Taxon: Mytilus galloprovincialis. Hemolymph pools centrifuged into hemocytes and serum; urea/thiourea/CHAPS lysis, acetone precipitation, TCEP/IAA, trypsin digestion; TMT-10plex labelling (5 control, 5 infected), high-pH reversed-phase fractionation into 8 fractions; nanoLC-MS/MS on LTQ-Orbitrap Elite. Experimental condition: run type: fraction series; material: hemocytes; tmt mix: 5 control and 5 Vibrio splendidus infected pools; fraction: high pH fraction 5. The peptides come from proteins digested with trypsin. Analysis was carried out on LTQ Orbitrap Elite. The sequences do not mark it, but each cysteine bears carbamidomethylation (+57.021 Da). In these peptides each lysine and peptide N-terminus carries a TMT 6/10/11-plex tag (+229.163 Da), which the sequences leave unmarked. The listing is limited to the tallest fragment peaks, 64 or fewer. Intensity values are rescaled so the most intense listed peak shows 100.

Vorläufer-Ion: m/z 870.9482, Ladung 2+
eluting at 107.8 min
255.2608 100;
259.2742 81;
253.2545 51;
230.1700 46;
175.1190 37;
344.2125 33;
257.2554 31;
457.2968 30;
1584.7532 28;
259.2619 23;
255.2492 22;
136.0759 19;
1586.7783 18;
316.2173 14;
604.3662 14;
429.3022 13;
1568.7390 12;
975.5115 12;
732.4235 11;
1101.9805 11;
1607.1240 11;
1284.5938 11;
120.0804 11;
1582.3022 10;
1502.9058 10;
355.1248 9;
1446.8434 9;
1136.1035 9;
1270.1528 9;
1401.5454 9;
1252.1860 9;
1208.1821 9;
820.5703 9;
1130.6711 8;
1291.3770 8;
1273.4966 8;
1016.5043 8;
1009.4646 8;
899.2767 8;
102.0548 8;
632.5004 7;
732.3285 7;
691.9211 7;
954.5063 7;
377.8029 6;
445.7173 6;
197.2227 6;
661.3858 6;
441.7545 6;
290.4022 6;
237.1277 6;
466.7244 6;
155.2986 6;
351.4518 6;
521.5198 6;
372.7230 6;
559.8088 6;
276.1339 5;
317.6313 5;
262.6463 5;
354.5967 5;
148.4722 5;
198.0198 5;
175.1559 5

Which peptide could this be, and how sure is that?
NLFQENYNNSIR - 0.99

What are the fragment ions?
102.0548 imm E, 120.0804 imm F, 136.0759 imm Y, 175.1190 y1, 230.1700 whole tag, 316.2173 a1, 344.2125 b1, 429.3022 a2, 457.2968 b2, 604.3662 b3, 732.4235 b4, 975.5115 b6, 1009.4646 y8, 1284.5938 y10

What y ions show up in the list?
y1, y8 and y10.

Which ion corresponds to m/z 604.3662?
m/z 604.3662 is identified as b3, representing the first 3 residues (NLF), charge 1+.

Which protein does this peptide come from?
E1 ubiquitin-activating enzyme (MGAL_10B049942, A0A8B6GA17), residues 701 to 712.

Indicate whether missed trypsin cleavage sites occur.
No, none.